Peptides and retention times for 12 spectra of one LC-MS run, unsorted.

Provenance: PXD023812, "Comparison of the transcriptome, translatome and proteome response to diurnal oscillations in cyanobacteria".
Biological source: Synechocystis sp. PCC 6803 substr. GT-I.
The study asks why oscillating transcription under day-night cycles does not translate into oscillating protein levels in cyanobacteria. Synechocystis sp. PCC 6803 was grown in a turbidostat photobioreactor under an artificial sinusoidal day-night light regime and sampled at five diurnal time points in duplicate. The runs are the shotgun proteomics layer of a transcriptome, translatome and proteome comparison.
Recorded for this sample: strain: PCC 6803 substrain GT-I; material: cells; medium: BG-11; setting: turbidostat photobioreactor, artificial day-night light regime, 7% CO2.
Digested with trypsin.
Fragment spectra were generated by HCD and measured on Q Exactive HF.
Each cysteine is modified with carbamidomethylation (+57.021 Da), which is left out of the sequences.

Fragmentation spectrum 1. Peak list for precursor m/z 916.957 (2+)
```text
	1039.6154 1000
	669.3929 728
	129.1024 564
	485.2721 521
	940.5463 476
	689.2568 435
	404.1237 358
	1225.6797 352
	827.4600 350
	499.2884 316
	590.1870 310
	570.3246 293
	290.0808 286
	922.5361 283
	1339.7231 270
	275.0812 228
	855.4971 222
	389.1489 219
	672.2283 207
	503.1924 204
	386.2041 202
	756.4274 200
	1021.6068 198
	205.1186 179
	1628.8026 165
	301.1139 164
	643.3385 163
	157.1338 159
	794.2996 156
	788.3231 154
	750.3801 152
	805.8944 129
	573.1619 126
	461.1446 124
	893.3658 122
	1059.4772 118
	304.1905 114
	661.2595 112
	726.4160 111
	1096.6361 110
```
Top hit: AIKGEAVGTLVGENCEVS (almost certain)
Fragment matches:
157.1338 a2
205.1186 y2
275.0812 internal NC
290.0808 internal CE
301.1139 internal GEN
386.2041 internal KGEA
389.1489 internal CEV
404.1237 internal ENC
461.1446 internal GENC
499.2884 b5
503.1924 internal NCEV
570.3246 b6
669.3929 b7
726.4160 b8
750.3801 b15(2+)
794.2996 y7
805.8944 b16-H2O(2+)
827.4600 b9
893.3658 y8
922.5361 b10-H2O
940.5463 b10
1021.6068 b11-H2O
1039.6154 b11
1096.6361 b12
1225.6797 b13
1339.7231 b14
1628.8026 b16
RT (min): 36.7

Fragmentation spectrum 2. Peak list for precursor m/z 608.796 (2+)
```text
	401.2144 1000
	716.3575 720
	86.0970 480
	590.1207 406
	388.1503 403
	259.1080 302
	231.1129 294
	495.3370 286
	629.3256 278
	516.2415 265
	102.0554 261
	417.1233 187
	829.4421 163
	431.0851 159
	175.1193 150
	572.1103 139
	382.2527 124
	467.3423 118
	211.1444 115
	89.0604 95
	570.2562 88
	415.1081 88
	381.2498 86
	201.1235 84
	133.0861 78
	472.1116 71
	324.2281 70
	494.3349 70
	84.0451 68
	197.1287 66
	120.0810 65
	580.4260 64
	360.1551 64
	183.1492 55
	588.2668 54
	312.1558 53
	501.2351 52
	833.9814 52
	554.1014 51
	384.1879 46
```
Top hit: (pyro)-QFELSLDPER (almost certain)
Fragment matches:
84.0451 a1
86.0970 Imm-L/I
102.0554 Imm-E
120.0810 Imm-F
175.1193 y1
201.1235 internal LS
231.1129 a2
259.1080 b2
360.1551 a3
384.1879 y3-NH3
388.1503 b3
401.2144 y3
501.2351 b4
516.2415 y4
570.2562 b5-H2O
588.2668 b5
629.3256 y5
716.3575 y6
829.4421 y7
RT (min): 62.5

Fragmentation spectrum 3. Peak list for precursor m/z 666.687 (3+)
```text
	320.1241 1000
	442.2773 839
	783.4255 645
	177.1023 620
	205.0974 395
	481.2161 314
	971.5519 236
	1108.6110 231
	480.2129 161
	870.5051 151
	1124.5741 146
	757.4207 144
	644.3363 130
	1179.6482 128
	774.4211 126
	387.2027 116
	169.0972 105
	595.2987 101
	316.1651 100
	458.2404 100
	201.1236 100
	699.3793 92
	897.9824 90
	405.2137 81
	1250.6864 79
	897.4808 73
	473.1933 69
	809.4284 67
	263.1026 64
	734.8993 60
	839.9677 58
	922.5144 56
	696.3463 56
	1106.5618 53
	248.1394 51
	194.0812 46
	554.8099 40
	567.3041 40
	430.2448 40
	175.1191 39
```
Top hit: GFDLPAFAAHTLLSDPLGR (almost certain)
Fragment matches:
169.0972 internal PA
175.1191 y1
177.1023 a2
201.1236 internal LS
205.0974 b2
263.1026 internal FD
316.1651 internal PAF
320.1241 b3
387.2027 internal PAFA
442.2773 y4
458.2404 internal PAFAA
554.8099 y10(2+)
595.2987 internal PAFAAH
644.3363 y6
699.3793 y13(2+)
734.8993 y14(2+)
757.4207 y7
774.4211 y15-H2O(2+)
783.4255 y15(2+)
839.9677 y16(2+)
870.5051 y8
897.4808 y17(2+)
897.9824 y17(2+) 13C
971.5519 y9
1108.6110 y10
1179.6482 y11
1250.6864 y12
RT (min): 63.9

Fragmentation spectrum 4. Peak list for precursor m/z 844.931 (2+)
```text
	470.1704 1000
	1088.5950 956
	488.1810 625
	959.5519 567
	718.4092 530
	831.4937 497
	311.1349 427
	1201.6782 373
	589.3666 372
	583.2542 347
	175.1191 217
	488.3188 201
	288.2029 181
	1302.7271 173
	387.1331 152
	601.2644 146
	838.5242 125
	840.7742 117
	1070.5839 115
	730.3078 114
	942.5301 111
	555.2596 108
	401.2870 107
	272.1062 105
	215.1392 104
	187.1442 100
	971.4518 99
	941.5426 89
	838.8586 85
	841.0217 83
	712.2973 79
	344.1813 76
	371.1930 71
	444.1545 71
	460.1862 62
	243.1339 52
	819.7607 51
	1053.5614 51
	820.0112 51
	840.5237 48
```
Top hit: (pyro)-QSGMTLEQLETSILR (almost certain)
Fragment matches:
175.1191 y1
187.1442 internal TL-CO
215.1392 internal TL
243.1339 internal LE
288.2029 y2
344.1813 internal TLE
371.1930 internal LEQ
387.1331 b4
401.2870 y3
460.1862 a5
470.1704 b5-H2O
488.1810 b5
488.3188 y4
583.2542 b6-H2O
589.3666 y5
601.2644 b6
712.2973 b7-H2O
718.4092 y6
730.3078 b7
831.4937 y7
941.5426 y8-H2O
942.5301 y8-NH3
959.5519 y8
971.4518 b9
1070.5839 y9-H2O
1088.5950 y9
1201.6782 y10
1302.7271 y11
RT (min): 71.7

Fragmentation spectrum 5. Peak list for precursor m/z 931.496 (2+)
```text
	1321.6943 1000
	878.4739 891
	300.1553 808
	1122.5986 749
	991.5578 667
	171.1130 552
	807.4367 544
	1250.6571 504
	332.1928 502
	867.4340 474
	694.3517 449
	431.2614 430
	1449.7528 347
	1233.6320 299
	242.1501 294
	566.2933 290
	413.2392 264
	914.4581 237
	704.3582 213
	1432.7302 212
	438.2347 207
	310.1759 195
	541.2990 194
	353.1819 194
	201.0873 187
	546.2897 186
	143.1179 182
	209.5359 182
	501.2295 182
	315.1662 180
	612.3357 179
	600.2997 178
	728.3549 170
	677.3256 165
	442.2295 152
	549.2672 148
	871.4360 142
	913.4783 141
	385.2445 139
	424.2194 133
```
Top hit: VAELQAQMLALQQQYK (almost certain)
Fragment matches:
143.1179 a2
171.1130 b2
201.0873 internal AE
242.1501 internal LQ
300.1553 b3
310.1759 y2
385.2445 a4
413.2392 b4
438.2347 y3
442.2295 internal AELQ
541.2990 b5
549.2672 y4-NH3
566.2933 y4
612.3357 b6
677.3256 y5-NH3
694.3517 y5
807.4367 y6
871.4360 b8
878.4739 y7
991.5578 y8
1122.5986 y9
1233.6320 y10-NH3
1250.6571 y10
1321.6943 y11
1432.7302 y12-NH3
1449.7528 y12
RT (min): 49.2

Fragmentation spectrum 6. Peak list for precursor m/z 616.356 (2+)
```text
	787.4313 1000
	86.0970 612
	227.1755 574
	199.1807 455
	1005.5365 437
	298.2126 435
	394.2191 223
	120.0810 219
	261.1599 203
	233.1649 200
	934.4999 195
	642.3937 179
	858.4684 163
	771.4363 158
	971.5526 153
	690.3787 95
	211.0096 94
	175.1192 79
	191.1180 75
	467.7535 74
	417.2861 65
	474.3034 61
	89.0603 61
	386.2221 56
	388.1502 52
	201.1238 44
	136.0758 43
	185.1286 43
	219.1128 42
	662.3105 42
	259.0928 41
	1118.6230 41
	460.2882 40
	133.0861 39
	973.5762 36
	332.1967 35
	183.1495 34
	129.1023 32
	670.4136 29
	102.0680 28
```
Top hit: LLAFPSESVLR (almost certain)
Fragment matches:
86.0970 Imm-L/I
120.0810 Imm-F
175.1192 y1
185.1286 internal LA
191.1180 internal AF-CO
199.1807 a2
219.1128 internal AF
227.1755 b2
298.2126 b3
332.1967 internal LAF
394.2191 y7(2+)
467.7535 y8(2+)
474.3034 y4
690.3787 y6
787.4313 y7
934.4999 y8
1005.5365 y9
1118.6230 y10
RT (min): 50.8

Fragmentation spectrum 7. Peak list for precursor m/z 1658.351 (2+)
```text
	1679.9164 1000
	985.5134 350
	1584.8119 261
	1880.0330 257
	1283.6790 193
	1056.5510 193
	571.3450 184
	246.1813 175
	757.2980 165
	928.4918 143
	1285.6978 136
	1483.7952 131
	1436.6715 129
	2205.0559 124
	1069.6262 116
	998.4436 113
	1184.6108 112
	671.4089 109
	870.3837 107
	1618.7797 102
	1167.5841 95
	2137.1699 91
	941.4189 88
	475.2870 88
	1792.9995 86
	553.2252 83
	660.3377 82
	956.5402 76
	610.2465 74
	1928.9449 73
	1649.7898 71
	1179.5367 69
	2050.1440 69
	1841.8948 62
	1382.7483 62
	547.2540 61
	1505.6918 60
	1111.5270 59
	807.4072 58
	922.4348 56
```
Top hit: LGM(ox)TQIFDQESGISIPVTVVQAGPCPVTQVK (almost certain)
Fragment matches:
246.1813 y2
475.2870 y4
547.2540 b5
660.3377 b6
671.4089 y6
807.4072 b7
922.4348 b8
928.4918 y8
985.5134 y9
1056.5510 y10
1167.5841 y11-NH3
1179.5367 b10
1184.6108 y11
1283.6790 y12
1382.7483 y13
1436.6715 b13
1483.7952 y14
1505.6918 b14-H2O
1618.7797 b15-H2O
1679.9164 y16
1792.9995 y17
1880.0330 y18
2050.1440 y20
2137.1699 y21
RT (min): 59.0

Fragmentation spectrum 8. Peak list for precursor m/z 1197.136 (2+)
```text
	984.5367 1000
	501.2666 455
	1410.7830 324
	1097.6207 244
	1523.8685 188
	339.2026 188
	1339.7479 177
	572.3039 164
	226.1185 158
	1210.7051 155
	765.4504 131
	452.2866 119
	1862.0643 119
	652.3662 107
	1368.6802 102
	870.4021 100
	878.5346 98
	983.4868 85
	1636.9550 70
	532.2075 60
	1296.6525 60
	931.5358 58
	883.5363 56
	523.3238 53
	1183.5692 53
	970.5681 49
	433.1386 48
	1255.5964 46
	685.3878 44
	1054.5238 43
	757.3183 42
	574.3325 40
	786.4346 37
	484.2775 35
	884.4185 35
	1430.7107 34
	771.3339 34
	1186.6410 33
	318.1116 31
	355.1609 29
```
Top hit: VDMGEPQLLAELIPTTLAPAGEK (almost certain)
Fragment matches:
226.1185 internal PQ
318.1116 internal MGE
339.2026 internal PQL
355.1609 internal EPQ
433.1386 internal DMGE
452.2866 internal PQLL
484.2775 internal PTTLA
501.2666 y5
523.3238 internal PQLLA
532.2075 b5
572.3039 y6
652.3662 internal PQLLAE
685.3878 y7
757.3183 b7
786.4346 y8
870.4021 b8
931.5358 y18(2+)
983.4868 b9
984.5367 y10
1054.5238 b10
1097.6207 y11
1183.5692 b11
1210.7051 y12
1296.6525 b12
1339.7479 y13
1410.7830 y14
1523.8685 y15
1636.9550 y16
1862.0643 y18
RT (min): 70.9

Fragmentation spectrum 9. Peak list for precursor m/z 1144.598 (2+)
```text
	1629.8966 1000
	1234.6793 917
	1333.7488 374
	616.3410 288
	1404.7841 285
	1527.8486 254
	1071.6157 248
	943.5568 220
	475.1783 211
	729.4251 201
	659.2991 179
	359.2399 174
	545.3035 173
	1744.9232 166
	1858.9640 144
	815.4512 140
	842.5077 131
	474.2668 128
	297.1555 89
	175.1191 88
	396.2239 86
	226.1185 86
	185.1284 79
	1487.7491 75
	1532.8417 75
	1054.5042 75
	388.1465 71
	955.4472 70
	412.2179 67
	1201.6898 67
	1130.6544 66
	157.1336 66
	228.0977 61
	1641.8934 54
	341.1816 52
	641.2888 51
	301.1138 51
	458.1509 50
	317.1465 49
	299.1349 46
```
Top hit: AISSANDPQAVYQTLLAADALR (almost certain)
Fragment matches:
157.1336 a2
175.1191 y1
185.1284 b2
226.1185 internal PQ
297.1555 internal PQA
301.1138 internal AND
341.1816 b4-H2O
359.2399 y3
388.1465 internal SAND
396.2239 internal PQAV
412.2179 b5-H2O
474.2668 y4
545.3035 y5
616.3410 y6
641.2888 b7-H2O
659.2991 b7
729.4251 y7
815.4512 y15(2+)
842.5077 y8
943.5568 y9
955.4472 b10
1071.6157 y10
1234.6793 y11
1333.7488 y12
1404.7841 y13
1532.8417 y14
1629.8966 y15
1744.9232 y16
1858.9640 y17
RT (min): 60.2

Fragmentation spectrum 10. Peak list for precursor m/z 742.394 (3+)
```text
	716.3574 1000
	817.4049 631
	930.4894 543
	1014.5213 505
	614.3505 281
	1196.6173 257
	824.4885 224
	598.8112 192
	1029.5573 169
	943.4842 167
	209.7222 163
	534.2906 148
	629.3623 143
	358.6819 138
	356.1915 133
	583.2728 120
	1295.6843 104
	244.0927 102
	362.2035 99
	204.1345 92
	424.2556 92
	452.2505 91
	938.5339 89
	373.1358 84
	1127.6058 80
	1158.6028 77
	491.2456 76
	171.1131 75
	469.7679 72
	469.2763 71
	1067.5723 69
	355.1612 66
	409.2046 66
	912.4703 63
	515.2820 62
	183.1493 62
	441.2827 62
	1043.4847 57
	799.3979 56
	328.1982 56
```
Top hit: VSGKLEPINEEVLTPQESQK (almost certain)
Fragment matches:
244.0927 internal NE
355.1612 internal PQE
358.6819 y6(2+)
362.2035 y3
373.1358 internal NEE
409.2046 y7(2+)
469.7679 b9(2+)
491.2456 y4
515.2820 y9(2+)
534.2906 b10(2+)
583.2728 internal PINEE
598.8112 b11(2+)
614.3505 b6
716.3574 y6
799.3979 y7-H2O
817.4049 y7
824.4885 b8
912.4703 y8-H2O
930.4894 y8
938.5339 b9
1029.5573 y9
1067.5723 b10
1158.6028 y10
1196.6173 b11
1295.6843 b12
RT (min): 35.4

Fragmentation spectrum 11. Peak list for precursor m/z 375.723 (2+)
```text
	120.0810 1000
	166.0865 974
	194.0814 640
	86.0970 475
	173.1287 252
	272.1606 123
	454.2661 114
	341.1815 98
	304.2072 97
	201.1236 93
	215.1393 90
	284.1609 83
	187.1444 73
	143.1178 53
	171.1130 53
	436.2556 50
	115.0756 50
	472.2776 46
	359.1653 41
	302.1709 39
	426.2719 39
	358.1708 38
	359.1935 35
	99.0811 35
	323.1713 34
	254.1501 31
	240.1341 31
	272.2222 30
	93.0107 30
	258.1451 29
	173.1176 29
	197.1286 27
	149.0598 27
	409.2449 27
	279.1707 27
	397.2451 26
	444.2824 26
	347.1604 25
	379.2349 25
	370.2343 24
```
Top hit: SLTLGLF (highly likely)
Fragment matches:
86.0970 Imm-L/I
120.0810 Imm-F
143.1178 internal LG-CO
166.0865 y1
171.1130 internal LG
173.1287 a2
187.1444 internal LT-CO
197.1286 internal LT-H2O
201.1236 b2
215.1393 internal LT
254.1501 internal TLG-H2O
272.1606 internal TLG
279.1707 y2
284.1609 b3-H2O
302.1709 b3
397.2451 b4-H2O
444.2824 a5
454.2661 b5-H2O
472.2776 b5
RT (min): 68.6

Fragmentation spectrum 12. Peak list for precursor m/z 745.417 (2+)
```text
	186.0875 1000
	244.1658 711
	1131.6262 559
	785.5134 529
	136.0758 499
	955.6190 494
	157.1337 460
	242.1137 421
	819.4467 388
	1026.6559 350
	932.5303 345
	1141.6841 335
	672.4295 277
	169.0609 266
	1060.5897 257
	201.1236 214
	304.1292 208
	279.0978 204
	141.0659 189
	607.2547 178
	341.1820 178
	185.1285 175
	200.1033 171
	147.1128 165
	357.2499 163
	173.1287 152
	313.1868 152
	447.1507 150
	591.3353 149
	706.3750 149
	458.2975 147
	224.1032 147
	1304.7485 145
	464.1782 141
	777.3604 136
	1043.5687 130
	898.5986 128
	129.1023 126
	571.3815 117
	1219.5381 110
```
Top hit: ANYDAGILTLTLPK (almost certain)
Fragment matches:
129.1023 y1-H2O
136.0758 Imm-Y
147.1128 y1
169.0609 b2-NH3
186.0875 b2
244.1658 y2
279.0978 internal YD
357.2499 y3
447.1507 b4-NH3
458.2975 y4
464.1782 b4
571.3815 y5
672.4295 y6
785.5134 y7
898.5986 y8
955.6190 y9
1026.6559 y10
1141.6841 y11
1304.7485 y12
RT (min): 56.0